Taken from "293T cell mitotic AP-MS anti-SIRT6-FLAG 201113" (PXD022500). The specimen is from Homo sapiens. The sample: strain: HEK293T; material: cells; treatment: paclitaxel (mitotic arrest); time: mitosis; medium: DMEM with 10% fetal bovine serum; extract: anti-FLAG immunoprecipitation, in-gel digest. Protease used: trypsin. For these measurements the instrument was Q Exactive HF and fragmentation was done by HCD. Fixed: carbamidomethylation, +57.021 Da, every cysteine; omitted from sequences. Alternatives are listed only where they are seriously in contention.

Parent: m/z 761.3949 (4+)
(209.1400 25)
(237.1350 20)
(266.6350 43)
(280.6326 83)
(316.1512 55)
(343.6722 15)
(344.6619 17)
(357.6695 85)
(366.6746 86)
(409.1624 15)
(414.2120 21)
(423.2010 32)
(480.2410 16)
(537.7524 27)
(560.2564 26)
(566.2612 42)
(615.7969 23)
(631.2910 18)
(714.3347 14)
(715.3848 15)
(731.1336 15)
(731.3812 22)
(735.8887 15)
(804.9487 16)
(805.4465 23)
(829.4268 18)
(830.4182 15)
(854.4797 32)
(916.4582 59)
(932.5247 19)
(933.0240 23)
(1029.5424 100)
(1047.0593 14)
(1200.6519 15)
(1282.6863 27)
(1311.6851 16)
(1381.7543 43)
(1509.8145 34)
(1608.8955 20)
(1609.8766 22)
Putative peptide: no reliable match